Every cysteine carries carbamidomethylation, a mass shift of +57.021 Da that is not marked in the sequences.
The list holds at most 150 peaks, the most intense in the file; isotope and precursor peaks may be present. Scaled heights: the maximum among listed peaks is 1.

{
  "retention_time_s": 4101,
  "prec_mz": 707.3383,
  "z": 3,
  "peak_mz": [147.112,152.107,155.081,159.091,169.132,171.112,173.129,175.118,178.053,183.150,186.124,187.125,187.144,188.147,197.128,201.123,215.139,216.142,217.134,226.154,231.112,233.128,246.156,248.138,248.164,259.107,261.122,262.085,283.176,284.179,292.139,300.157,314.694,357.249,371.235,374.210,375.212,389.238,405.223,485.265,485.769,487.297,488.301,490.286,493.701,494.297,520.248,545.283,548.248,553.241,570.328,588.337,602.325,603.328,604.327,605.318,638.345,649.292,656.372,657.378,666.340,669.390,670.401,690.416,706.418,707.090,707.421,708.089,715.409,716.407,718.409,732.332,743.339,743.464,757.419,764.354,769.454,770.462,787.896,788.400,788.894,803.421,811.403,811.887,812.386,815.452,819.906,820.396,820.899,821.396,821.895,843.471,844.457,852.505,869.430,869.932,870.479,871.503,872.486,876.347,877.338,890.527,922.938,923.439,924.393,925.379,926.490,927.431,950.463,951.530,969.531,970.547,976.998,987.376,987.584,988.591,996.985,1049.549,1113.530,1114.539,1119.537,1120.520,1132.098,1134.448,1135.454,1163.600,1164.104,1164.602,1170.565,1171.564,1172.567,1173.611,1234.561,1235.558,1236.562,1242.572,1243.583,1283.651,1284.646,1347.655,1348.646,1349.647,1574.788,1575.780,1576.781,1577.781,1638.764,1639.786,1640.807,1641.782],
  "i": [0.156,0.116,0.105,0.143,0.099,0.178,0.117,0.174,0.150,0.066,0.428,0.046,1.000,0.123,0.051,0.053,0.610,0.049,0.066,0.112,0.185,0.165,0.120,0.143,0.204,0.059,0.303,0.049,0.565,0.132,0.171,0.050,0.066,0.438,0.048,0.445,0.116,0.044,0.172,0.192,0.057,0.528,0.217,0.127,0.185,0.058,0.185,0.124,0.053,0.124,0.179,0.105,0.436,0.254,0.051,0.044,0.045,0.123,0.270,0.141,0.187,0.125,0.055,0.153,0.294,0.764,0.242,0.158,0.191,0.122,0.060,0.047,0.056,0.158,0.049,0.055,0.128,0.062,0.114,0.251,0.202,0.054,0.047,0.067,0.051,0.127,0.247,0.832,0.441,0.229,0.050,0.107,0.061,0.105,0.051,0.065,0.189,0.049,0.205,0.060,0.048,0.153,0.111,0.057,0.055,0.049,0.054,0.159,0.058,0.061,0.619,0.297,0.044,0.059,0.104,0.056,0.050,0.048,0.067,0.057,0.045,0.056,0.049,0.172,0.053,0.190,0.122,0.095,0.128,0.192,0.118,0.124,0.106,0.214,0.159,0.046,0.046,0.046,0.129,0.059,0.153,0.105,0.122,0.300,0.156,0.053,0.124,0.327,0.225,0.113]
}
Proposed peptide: QFGPYCGHGFPGPLN(+0.98)IETK
Est. probability: 98%
Alternatives: none
Error: +4.6 ppm | Bond coverage: 11 of 18 | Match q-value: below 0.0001 | Protein match: Complement C1s subcomponent (C1S, P09871) | Organism: Homo sapiens
Peak labels:
y1 147.112
a2 248.138
y2 248.164
b2-NH3 259.107
y9++ 485.265
y9++ M+1 485.769
y4 490.286
b9-H2O++ 493.701
y5 605.318
y6 718.409
y14++ 764.354
y7 815.452
y8 872.486
y17++ 922.938
y17++ M+1 923.439
y9-H2O 951.530
y9 969.531
b9-NH3 987.376
b10-NH3 1134.448
b10-NH3 M+1 1135.454
y11 1173.611

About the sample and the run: Sample origin: Homo sapiens. The enzyme used for digestion was trypsin. For these measurements the instrument was Q Exactive HF.